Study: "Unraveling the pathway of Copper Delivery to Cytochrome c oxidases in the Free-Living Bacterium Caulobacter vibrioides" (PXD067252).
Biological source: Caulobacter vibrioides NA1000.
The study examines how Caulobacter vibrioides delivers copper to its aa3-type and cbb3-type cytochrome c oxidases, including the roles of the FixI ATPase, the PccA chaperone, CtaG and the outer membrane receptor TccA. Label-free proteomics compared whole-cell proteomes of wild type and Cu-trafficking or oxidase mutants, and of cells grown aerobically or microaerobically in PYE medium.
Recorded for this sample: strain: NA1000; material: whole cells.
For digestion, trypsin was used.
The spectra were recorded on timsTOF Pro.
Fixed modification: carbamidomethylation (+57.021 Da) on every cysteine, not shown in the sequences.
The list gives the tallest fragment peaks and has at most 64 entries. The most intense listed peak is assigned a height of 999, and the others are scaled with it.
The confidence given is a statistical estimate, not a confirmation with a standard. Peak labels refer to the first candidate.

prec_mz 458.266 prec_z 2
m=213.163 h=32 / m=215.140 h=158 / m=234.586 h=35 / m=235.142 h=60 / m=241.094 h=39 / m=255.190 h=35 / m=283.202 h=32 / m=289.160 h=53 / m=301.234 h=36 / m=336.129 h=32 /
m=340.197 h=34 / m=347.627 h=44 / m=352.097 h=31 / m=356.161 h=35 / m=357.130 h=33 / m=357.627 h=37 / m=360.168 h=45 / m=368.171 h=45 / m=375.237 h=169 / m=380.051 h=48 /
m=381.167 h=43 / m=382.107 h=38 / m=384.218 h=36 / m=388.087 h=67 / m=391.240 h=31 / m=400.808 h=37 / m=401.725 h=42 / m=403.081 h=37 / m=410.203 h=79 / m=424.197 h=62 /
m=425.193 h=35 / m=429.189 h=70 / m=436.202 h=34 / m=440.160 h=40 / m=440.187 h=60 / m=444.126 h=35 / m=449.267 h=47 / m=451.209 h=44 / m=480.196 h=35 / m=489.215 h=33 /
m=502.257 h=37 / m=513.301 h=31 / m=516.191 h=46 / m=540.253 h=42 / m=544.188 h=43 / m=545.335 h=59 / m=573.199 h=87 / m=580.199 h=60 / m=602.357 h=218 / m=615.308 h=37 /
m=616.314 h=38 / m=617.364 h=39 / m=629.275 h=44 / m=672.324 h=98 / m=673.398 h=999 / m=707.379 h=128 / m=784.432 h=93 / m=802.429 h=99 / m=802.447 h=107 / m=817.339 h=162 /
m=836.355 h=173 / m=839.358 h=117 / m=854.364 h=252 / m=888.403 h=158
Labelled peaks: 215.140 a2+ | 375.237 y3+ | 401.725 y8++ | 410.203 b5-H2O+ | 449.267 precursor-H2O++ | 545.335 y5+ | 602.357 y6+ | 673.398 y7+ | 784.432 y8-H2O+ | 802.447 y8+
Best candidate: LEAGGLVTR (confidence 99%)
Theoretical neutral mass: 914.5185 Da | Bond coverage: 5 of 8 | Source protein: MarR-family transcriptional regulator (CCNA_00962, A0A0H3C6T1) | Observed mass: 914.517 Da | Residues whose order the peaks leave open: G5-L6, V7-R9